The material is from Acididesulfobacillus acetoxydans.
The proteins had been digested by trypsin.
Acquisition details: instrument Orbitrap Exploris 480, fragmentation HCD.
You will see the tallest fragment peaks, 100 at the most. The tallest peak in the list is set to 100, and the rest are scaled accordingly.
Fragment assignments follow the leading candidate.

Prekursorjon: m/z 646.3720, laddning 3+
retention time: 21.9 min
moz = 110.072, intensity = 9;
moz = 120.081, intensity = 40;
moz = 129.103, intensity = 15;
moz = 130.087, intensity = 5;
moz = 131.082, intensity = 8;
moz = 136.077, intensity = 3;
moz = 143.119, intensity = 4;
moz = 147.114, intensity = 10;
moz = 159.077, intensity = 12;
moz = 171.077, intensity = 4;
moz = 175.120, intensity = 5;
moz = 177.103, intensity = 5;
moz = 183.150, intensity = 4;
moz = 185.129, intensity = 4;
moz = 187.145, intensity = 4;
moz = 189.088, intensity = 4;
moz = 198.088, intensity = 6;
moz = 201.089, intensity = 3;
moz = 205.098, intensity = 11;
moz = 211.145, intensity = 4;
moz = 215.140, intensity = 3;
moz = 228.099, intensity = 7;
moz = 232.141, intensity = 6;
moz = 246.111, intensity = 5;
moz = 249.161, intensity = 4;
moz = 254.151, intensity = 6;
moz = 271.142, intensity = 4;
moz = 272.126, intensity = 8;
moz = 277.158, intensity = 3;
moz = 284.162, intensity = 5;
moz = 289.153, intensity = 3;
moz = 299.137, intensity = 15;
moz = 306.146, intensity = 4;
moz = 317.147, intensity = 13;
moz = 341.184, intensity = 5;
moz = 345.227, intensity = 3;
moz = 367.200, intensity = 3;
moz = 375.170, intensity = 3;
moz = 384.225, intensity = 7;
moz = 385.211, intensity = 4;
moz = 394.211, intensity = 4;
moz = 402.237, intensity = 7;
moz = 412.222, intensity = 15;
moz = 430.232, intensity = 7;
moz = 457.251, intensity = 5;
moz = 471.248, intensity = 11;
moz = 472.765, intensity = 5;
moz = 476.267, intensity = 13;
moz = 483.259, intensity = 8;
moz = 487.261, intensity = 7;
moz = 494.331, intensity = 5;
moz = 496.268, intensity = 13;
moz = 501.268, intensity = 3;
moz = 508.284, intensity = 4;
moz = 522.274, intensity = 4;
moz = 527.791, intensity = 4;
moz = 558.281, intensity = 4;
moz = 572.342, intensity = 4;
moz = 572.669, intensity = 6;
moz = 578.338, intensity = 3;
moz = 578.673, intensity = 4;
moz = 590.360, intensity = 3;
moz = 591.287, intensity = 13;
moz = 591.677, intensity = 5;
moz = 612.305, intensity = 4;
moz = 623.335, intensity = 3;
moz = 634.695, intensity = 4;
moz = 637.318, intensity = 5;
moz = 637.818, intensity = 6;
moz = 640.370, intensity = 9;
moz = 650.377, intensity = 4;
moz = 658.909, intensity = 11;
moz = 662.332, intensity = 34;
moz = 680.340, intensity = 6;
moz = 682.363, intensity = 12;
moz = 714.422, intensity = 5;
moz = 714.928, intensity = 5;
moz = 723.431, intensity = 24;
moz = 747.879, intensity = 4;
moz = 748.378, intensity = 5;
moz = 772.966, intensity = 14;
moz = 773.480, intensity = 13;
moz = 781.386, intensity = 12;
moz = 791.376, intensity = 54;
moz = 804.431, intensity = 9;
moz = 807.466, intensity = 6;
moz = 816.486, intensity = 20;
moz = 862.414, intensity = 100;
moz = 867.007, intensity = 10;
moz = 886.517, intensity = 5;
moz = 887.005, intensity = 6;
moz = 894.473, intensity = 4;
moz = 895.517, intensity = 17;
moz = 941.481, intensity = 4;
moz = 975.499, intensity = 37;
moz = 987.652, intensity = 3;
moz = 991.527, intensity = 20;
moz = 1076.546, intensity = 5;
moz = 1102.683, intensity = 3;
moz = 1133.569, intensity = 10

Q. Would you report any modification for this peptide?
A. No reportable modification.

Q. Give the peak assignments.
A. 147.114: y1 | 987.652: y8 | 494.331: y8++ | 1102.683: y9 | 658.909: y11++ | 723.431: y12++ | 772.966: y13++ | 816.486: y14++ | 867.007: y15++ | 578.338: y15+++ | 895.517: y16++ | 205.098: b2 | 306.146: b3 | 129.103: y1-H2O | 130.087: y1-NH3 | 714.422: y12-H2O++ | 886.517: y16-H2O++ | 375.170: b4-H2O | 177.103: a2 | 640.370: precursor-H2O+++ | 228.099: internal GTS-H2O | 246.111: internal GTS | 120.081: Imm-F | 578.673: y15+++ isotope | 714.928: y12-H2O++ isotope

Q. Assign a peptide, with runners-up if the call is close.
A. FGTSVETLDKLRPAFKK 0.99
Looks chimeric with: ASGTLAEADMLGR (2+, m/z 646.32): 159.077: b2 | 175.120: y1 | 232.141: y2 | 317.147: b4 | 345.227: y3 | 430.232: b5 | 476.267: y4 | 501.268: b6 | 662.332: y6 | 791.376: y7 | 862.414: y8 | 975.499: y9 | 1076.546: y10 | 1133.569: y11